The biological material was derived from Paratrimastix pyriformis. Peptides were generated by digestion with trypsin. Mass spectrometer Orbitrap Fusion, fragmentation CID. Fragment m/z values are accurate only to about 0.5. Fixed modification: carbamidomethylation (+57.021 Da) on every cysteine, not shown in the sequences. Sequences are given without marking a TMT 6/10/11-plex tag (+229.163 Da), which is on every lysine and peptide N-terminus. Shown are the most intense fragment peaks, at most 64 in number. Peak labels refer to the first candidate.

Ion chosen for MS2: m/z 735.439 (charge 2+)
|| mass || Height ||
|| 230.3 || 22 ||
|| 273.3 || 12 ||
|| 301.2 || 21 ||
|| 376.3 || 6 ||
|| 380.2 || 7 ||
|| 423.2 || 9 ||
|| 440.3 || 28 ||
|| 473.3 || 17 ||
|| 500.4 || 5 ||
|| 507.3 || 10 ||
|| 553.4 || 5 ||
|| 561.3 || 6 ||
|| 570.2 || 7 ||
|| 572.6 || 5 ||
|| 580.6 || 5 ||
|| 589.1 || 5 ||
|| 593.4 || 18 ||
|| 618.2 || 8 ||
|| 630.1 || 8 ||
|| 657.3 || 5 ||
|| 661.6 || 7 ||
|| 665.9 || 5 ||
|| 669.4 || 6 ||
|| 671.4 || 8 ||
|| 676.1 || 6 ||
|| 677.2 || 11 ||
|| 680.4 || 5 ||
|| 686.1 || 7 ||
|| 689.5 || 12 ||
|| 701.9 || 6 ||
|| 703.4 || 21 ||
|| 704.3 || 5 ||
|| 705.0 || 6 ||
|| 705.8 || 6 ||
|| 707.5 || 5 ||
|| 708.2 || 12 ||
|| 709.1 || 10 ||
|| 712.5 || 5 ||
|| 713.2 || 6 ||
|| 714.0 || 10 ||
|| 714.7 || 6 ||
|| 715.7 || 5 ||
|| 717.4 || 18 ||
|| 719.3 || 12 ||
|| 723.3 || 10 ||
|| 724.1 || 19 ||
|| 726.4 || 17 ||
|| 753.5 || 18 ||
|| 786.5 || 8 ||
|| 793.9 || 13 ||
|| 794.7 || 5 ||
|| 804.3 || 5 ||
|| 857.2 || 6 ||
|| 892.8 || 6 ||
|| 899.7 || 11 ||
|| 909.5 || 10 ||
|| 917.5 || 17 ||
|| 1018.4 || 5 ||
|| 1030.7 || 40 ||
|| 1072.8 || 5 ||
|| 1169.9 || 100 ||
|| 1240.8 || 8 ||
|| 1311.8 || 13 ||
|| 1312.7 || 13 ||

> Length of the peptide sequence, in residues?
Residues: 12.

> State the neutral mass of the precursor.
Neutral mass = 2 × (m/z − 1.00728) = 1468.863 Da.

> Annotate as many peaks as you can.
273.3 -> a1; 301.2 -> b1; 380.2 -> b2-H2O; 423.2 -> y4-NH3; 440.3 -> y4; 553.4 -> y5; 561.3 -> b3; 689.5 -> a5; 717.4 -> b5; 726.4 -> precursor-H2O^2; 753.5 -> y7; 786.5 -> b6-H2O; 909.5 -> y9; 917.5 -> b7; 1030.7 -> b8; 1169.9 -> y11

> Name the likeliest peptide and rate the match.
APYGVSLIPPAR
Estimated confidence: very strong, 99%

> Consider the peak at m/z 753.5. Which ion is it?
m/z 753.5 = y7; the last 7 residues (SLIPPAR), charge 1+.